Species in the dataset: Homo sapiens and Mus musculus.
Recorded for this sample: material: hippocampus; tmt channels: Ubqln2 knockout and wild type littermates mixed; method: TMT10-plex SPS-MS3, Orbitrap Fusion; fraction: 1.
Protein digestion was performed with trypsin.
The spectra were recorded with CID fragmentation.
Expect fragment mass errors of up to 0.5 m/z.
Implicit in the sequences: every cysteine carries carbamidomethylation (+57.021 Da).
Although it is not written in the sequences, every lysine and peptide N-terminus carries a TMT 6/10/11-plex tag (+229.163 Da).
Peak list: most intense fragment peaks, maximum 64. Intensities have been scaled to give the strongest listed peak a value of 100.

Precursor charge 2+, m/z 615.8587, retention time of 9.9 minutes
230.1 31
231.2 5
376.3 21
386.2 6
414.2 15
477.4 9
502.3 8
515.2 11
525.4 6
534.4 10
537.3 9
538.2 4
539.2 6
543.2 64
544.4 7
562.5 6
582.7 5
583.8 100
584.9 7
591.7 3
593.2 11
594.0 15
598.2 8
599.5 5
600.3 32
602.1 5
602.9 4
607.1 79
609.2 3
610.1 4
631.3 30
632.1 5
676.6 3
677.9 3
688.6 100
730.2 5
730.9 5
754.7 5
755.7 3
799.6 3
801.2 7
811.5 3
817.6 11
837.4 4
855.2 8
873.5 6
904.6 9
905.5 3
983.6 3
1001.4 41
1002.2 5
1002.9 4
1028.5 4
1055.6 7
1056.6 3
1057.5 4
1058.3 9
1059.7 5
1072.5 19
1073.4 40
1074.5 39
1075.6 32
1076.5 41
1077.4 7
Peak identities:
ion	m/z
y5	688.6
prec-H2O 2+	607.1
b3	543.2
b4	600.3
y4	631.3
y1	376.3
b2	414.2
y6	817.6
a3	515.2
y3	534.4
y2	477.4
y7	904.6
a2	386.2
b3-H2O	525.4
y4 iso1	632.1
b7-H2O	837.4
y7 iso1	905.5
y6-H2O	799.6
Suggested sequence: PSEGPGTK, probability 0.99
Mods: only the fixed ones; Molecular formula: C48[13C]8H93N11[15N]2O17; Precursor mass error: +0.6 ppm; Cleavages seen: 7 of 7; Measured neutral mass: 1229.703 Da